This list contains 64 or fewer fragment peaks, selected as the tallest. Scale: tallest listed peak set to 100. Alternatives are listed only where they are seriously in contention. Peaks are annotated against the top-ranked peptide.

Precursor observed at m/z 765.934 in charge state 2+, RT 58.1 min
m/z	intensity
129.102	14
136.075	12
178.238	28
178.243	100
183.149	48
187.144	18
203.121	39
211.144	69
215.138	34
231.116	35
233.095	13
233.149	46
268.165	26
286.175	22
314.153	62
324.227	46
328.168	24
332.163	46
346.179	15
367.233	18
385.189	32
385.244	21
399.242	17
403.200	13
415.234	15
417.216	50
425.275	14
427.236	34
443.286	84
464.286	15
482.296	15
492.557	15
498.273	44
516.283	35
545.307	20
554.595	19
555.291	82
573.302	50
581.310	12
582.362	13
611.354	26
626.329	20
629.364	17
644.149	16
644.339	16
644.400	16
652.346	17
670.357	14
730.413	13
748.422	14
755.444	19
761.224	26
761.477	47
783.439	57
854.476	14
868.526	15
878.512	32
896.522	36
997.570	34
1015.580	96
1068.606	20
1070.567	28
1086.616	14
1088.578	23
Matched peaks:
233.149  y2+
443.286  y4+
748.422  y7+
1015.580  y10+
1086.616  y11+
231.116  b2+
332.163  b3+
516.283  b5+
670.357  b7+
783.439  b8+
1088.578  b11+
215.138  y2-H2O+
425.275  y4-H2O+
730.413  y7-H2O+
997.570  y10-H2O+
1068.606  y11-H2O+
314.153  b3-H2O+
427.236  b4-H2O+
498.273  b5-H2O+
652.346  b7-H2O+
1070.567  b11-H2O+
203.121  a2+
755.444  a8+
183.149  internal PL-CO
211.144  internal PL
233.095  internal MT
268.165  internal PGL
286.175  internal TIA
324.227  internal PLL
328.168  internal MTI-H2O
346.179  internal MTI
415.234  internal PGLF
417.216  internal MTIA
573.302  internal PGLFGT
Peptide matches:
  VMTIAPGLFGTPLLT [99%]
Chemical formula: C72H119N15O19S
Calculated mass: 1529.8527 Da
Intensity explained: 62%
Backbone bonds with an ion: 8 of 14
Specificity: one end was not made by the enzyme

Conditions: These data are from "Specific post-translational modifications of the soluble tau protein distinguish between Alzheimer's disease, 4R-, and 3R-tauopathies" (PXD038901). This one is from Homo sapiens. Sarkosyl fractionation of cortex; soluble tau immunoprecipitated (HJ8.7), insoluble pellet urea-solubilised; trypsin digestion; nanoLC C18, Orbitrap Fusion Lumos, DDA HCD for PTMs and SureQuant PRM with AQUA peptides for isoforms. Experimental condition: material: post mortem brain cortex. Digestion: trypsin. Fragmentation by HCD; spectra measured on Orbitrap Fusion Lumos.